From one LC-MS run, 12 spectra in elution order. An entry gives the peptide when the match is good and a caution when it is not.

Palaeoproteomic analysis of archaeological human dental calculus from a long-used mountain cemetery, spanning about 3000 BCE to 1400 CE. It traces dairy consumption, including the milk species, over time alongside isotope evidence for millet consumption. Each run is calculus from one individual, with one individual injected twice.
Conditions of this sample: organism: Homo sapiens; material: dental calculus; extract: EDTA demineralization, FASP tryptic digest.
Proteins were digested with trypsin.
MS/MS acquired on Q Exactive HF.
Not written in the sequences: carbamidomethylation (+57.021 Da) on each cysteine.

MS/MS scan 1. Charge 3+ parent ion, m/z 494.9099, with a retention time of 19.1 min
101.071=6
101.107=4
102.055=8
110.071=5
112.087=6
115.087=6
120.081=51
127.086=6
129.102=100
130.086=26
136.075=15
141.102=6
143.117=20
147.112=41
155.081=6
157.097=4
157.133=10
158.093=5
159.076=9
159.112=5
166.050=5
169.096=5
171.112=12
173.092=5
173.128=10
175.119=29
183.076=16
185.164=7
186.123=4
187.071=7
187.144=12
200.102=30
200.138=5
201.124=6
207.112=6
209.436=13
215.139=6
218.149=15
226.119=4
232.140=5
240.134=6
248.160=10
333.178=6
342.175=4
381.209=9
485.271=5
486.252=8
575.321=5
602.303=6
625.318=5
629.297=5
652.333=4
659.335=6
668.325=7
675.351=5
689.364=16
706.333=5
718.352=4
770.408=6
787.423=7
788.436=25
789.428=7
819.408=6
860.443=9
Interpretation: FSN(deam)KEDLRDETK
Confidence: about even, 55%
Peak annotations: Imm-K (101.107), Imm-E (102.055), Imm-R-17 (112.087), Imm-F (120.081), y1-18 (129.102), y1-17 (130.086), y1 (147.112), a2 (207.112), y2 (248.160), y6^2+ (381.209), internal-KEDL (486.252), y11^2+ (668.325)

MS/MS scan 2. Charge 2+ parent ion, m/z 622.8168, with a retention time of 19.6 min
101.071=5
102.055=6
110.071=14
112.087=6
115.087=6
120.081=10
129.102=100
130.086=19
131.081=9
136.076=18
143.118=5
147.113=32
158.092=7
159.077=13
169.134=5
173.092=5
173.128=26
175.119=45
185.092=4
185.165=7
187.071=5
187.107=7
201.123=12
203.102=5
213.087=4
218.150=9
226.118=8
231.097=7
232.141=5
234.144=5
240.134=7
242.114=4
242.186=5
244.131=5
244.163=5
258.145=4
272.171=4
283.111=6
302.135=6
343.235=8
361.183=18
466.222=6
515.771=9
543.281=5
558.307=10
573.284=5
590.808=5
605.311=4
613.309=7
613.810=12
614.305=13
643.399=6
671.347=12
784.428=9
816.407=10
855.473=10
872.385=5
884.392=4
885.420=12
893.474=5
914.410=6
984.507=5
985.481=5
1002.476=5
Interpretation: SATEALTQASHK with an M+1 precursor
Confidence: almost certain, 99%
Explained intensity: 42%
Bond coverage: 6 of 11
Peak annotations: Imm-Q (101.071), Imm-E (102.055), Imm-H (110.071), y1-18 (129.102), y1-17 (130.086), a2 (131.081), y1 (147.113), b2 (159.077), b3-18 (242.114), internal-ATE (302.135), y10^2+ (543.281), b6 (573.284), p-18^2+ (613.309), p-17^2+ (613.810), y6 (671.347), y7 (784.428), y8 (855.473), y9 (984.507)

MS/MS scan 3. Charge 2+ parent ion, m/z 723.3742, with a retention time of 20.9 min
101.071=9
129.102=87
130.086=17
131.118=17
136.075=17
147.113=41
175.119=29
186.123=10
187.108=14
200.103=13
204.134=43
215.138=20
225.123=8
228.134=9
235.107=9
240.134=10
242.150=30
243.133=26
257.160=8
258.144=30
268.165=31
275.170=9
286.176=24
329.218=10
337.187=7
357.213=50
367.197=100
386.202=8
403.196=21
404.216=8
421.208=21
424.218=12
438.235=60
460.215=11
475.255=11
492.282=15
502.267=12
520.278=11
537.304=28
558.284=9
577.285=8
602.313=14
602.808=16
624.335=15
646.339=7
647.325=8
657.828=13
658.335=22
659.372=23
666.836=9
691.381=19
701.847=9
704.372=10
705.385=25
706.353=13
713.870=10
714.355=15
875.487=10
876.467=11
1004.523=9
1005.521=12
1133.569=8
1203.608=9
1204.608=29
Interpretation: LQAQ(deam)ETKLEEQK
Confidence: highly likely, 95%
Explained intensity: 31%
Bond coverage: 9 of 11
Peak annotations: Imm-Q (101.071), y1-18 (129.102), y1-17 (130.086), y1 (147.113), b2-17 (225.123), b2 (242.150), y2-18 (257.160), y2-17 (258.144), y2 (275.170), y3-18 (386.202), y3 (404.216), b4-18 (424.218), y9-18^2+ (558.284), b10-18^2+ (577.285), y10^2+ (602.808), y5 (646.339), y11-18^2+ (657.828), y11^2+ (666.836), y7 (875.487), y8 (1004.523), y9 (1133.569), y10 (1204.608)

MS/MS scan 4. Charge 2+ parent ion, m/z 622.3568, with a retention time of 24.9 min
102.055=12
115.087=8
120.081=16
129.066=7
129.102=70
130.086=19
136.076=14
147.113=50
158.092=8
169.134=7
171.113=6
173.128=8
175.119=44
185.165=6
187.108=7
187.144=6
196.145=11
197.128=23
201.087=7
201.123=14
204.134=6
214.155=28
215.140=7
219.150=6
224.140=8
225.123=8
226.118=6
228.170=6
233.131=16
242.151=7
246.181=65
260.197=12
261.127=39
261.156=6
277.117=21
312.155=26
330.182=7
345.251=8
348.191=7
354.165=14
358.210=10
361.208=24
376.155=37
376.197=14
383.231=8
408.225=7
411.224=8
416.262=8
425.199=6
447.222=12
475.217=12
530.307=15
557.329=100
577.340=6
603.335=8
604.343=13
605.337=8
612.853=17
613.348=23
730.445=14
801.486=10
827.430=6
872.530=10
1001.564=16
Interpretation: QIEAAGGKVEIK with an M+1 precursor
Confidence: almost certain, 99%
Explained intensity: 31%
Bond coverage: 6 of 11
Peak annotations: Imm-E (102.055), y1-18 (129.102), y1-17 (130.086), y1 (147.113), a2 (214.155), b2-18 (224.140), b2-17 (225.123), b2 (242.151), y2 (260.197), b3-17 (354.165), b4-17 (425.199), p-18^2+ (612.853), p-17^2+ (613.348), y7 (730.445), y8 (801.486), y9 (872.530), y10 (1001.564)

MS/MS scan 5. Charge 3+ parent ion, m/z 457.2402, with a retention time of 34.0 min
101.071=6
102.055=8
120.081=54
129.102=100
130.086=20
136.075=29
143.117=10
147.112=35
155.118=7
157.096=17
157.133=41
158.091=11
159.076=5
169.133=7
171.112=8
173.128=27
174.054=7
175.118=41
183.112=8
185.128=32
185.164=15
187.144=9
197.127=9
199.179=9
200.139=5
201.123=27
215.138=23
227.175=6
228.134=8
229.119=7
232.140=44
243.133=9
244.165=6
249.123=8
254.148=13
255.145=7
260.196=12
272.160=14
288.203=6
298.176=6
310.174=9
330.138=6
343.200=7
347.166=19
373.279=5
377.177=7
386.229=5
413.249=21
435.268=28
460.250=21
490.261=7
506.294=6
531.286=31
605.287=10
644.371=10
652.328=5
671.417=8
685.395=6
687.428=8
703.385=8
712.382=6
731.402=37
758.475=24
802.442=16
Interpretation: KSHESNPMLGLR with an M+1 precursor
Confidence: about even, 45%
Runners-up: TIM(ox)GWTLDFLR with an M+1 precursor [less likely, 10%]
Peak annotations under the best match: Imm-E (102.055), y1-17 (158.091), y1 (175.118), y2 (288.203)

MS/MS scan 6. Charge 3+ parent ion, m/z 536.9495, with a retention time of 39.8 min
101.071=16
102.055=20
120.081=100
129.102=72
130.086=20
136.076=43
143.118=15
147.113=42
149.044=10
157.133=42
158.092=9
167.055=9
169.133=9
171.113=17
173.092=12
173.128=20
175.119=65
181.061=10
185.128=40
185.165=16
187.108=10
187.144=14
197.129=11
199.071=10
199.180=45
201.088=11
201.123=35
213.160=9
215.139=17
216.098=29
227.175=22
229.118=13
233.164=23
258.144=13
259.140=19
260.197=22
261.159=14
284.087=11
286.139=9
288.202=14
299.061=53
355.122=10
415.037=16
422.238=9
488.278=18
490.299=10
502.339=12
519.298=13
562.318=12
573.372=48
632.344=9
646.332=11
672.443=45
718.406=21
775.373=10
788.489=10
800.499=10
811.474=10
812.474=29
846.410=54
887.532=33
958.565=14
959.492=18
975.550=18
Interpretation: EDGAFLGSIDISQKK with an M+1 precursor
Confidence: more likely than not, 80%
Peak annotations: Imm-Q (101.071), a1 (102.055), Imm-F (120.081), y1-18 (129.102), y1-17 (130.086), y1 (147.113), b3-18 (284.087), b4-18 (355.122), y9^2+ (488.278), y4 (490.299), y6 (718.406), y9 (975.550)

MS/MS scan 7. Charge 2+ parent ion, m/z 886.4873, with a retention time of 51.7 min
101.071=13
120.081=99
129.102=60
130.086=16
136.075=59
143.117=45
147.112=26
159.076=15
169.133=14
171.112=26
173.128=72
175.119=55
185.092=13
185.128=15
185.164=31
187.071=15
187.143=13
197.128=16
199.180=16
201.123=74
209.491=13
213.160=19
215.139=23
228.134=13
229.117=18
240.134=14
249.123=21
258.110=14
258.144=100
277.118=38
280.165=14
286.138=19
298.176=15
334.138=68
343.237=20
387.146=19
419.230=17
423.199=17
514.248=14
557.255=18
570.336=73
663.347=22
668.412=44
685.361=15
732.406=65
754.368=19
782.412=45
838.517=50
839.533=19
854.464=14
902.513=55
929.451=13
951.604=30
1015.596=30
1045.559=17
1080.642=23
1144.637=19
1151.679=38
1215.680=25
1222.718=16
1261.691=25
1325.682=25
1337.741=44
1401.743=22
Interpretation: TVGIN(deam)AAEIGLPVITM(ox)R
Confidence: highly likely, 90%
Explained intensity: 43%
Bond coverage: 10 of 16
Peak annotations: a2 (173.128), y1 (175.119), b2 (201.123), b3-18 (240.134), internal-N(deam)AA (258.110), b3 (258.144), internal-GIN(deam) (286.138), y3 (423.199), y6-64 (668.412), y6 (732.406), y8-64 (838.517), y8 (902.513), y9-64 (951.604), y9 (1015.596), y10-64 (1080.642), y10 (1144.637), y11-64 (1151.679), y11 (1215.680), y12-64 (1222.718), y13-64 (1337.741), y13 (1401.743)

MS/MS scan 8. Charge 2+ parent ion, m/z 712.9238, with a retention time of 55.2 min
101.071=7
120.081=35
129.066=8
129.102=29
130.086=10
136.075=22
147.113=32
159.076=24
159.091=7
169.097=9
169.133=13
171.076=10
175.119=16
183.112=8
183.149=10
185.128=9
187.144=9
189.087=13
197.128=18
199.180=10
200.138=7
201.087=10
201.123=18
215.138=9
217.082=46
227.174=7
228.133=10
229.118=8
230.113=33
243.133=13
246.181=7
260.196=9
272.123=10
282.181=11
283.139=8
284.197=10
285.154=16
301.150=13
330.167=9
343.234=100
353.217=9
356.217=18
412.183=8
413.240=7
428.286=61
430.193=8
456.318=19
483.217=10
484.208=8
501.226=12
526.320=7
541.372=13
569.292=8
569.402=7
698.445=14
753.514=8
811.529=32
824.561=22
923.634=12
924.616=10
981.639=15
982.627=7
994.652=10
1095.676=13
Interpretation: TGAAAAVALVIPELK with an M+1 precursor
Confidence: highly likely, 90%
Explained intensity: 22%
Bond coverage: 8 of 14
Peak annotations: y1-18 (129.102), y1-17 (130.086), y1 (147.113), b2 (159.076), b3 (230.113), y2 (260.196), b4-18 (283.139), b4 (301.150), y6 (698.445), y7 (811.529), y9 (981.639)

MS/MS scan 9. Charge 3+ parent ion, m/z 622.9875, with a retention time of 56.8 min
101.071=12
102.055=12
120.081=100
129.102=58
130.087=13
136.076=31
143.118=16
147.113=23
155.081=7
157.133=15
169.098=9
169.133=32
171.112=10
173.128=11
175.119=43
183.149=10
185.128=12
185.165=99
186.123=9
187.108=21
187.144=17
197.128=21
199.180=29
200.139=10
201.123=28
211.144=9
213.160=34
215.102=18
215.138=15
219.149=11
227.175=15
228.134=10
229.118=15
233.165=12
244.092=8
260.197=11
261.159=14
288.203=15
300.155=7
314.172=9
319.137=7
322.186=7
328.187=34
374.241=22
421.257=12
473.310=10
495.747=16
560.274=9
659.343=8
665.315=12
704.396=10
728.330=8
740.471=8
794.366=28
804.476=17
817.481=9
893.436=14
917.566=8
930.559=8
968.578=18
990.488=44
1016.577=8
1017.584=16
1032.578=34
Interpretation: FAQNGFLVPVEEDVFR
Confidence: highly likely, 90%
Explained intensity: 24%
Bond coverage: 6 of 15
Peak annotations: Imm-Q (101.071), Imm-E (102.055), Imm-F (120.081), y1 (175.119), internal-NGF (319.137), y2 (322.186), y3 (421.257), y8^2+ (495.747), y6 (794.366), y7 (893.436), y8 (990.488)

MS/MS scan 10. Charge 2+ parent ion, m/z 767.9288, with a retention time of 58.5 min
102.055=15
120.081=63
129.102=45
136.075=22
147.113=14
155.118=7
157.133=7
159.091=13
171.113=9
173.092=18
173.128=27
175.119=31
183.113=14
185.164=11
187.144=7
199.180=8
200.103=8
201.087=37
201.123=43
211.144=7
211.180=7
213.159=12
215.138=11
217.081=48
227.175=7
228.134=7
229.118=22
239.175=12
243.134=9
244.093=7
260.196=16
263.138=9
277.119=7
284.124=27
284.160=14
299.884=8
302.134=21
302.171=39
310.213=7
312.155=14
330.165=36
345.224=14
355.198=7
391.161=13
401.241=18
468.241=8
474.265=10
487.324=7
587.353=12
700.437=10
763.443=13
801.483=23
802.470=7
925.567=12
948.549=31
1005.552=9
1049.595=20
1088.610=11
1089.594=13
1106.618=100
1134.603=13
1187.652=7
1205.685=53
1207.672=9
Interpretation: TN(deam)LVGTFTLLEAVR
Confidence: almost certain, 99%
Explained intensity: 66%
Bond coverage: 11 of 13
Peak annotations: Imm-E (102.055), Imm-F (120.081), internal-AV (171.113), internal-EA-28 (173.092), y1 (175.119), internal-LV-28 (185.164), internal-TL-28 (187.144), internal-LL-28 (199.180), internal-EA (201.087), internal-N(deam)L-28 (201.123), internal-LV (213.159), internal-TL (215.138), b2 (217.081), internal-LL (227.175), internal-N(deam)L (229.118), internal-LE (243.134), a3 (302.171), b3-18 (312.155), b3 (330.165), y3 (345.224), y7^2+ (401.241), b5-18 (468.241), y4 (474.265), y5 (587.353), y6 (700.437), y7 (801.483), y8 (948.549), y9 (1049.595), y10-18 (1088.610), y10-17 (1089.594), y10 (1106.618), y11 (1205.685)

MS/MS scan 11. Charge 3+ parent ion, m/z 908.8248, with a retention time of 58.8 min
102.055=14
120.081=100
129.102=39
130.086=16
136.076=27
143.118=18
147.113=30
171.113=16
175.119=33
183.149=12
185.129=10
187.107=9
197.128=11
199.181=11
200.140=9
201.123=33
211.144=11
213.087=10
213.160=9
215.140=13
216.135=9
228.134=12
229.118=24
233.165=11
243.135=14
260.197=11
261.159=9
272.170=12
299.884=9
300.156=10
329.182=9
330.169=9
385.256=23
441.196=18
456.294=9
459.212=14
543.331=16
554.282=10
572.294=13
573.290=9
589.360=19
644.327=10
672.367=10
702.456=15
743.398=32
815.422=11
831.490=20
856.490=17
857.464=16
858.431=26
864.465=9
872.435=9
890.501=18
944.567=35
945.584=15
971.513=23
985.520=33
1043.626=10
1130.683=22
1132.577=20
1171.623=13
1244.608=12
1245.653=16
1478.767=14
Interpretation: AVSKEEVIEFISNM(ox)SVLELSELIK with an M+1 precursor
Confidence: almost certain, 99%
Explained intensity: 46%
Bond coverage: 14 of 23
Peak annotations: Imm-E (102.055), Imm-F (120.081), y1-18 (129.102), y1-17 (130.086), a2 (143.118), y1 (147.113), b2 (171.113), y2 (260.197), internal-ELSE (459.212), y5 (589.360), b6 (644.327), b7 (743.398), y7 (831.490), b8 (856.490), y8 (944.567), b9 (985.520), y9 (1043.626), y10 (1130.683), b10 (1132.577), b11 (1245.653), y13 (1478.767)

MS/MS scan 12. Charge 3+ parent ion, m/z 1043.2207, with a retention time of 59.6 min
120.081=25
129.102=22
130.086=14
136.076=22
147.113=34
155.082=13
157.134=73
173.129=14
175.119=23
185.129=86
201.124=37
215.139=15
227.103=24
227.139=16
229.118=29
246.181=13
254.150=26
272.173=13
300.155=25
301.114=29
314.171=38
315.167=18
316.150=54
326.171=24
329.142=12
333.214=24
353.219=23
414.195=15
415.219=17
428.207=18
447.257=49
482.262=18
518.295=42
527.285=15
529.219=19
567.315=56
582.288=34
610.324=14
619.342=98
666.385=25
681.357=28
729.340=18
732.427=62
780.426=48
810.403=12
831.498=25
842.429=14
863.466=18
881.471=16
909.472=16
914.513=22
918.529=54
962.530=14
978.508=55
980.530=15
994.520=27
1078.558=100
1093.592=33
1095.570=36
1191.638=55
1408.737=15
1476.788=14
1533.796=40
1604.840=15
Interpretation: AIEPGVVNDVVTVDLAGGDLLCSVITANSVK with an M+2 precursor
Confidence: almost certain, 99%
Explained intensity: 73%
Bond coverage: 22 of 30
Peak annotations: y1-18 (129.102), y1-17 (130.086), y1 (147.113), internal-PG (155.082), a2 (157.134), internal-VT-28 (173.129), b2 (185.129), internal-VT (201.124), internal-IT (215.139), internal-EP (227.103), internal-DL (229.118), y2 (246.181), internal-PGV (254.150), internal-DLA (300.155), internal-AGGD (301.114), b3 (314.171), internal-TVD (316.150), y3 (333.214), internal-PGVV (353.219), internal-DVVT (415.219), y4 (447.257), y5 (518.295), b6 (567.315), internal-PGVVND (582.288), y6 (619.342), b7 (666.385), y7 (732.427), b8 (780.426), y8 (831.498), y9 (918.529), b10 (994.520), y10 (1078.558), b11 (1093.592), y11 (1191.638), b14 (1408.737), y14 (1476.788), y15 (1533.796), y16 (1604.840)